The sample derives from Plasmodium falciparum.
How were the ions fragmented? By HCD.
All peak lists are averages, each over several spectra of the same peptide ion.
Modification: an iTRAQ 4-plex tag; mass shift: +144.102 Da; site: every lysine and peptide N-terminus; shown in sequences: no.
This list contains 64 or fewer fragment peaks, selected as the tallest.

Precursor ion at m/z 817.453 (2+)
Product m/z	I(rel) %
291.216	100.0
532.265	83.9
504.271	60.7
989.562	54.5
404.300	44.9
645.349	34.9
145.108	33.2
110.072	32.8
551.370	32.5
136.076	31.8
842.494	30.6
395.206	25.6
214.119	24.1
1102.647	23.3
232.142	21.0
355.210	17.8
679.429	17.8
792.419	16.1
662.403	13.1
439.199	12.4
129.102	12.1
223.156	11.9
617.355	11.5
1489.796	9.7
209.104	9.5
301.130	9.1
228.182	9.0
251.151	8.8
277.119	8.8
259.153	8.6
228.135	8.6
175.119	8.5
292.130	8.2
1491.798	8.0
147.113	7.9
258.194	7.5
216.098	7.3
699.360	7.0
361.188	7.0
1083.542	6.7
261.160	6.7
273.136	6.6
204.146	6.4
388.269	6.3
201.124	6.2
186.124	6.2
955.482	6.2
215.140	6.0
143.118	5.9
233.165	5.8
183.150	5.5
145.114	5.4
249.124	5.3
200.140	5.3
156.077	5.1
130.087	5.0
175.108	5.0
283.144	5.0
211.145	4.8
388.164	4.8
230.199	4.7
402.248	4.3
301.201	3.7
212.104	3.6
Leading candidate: SYHIFYQFLK
Assignment confidence: firm
Could also be: nothing close
Mods: only the fixed ones | Elemental formula: C76[13C]6H116N16[15N]2O17 | Taxon: Plasmodium falciparum
Peak assignments:
  291.216 y1
  532.265 b3
  504.271 a3
  989.562 y6
  404.300 y2
  645.349 b4
  145.108 intact tag
  110.072 imm H
  551.370 y3
  136.076 imm Y
  842.494 y5
  395.206 b2
  1102.647 y7
  232.142 b1
  679.429 y4
  792.419 b5
  662.403 y4-NH3
  439.199 internal FYQ
  223.156 internal HI-CO
  617.355 a4
  301.130 internal YH
  251.151 internal HI
  292.130 internal YQ
  1083.542 b7
  261.160 internal IF
  273.136 internal YH-CO
  204.146 a1
  955.482 b6
  233.165 internal IF-CO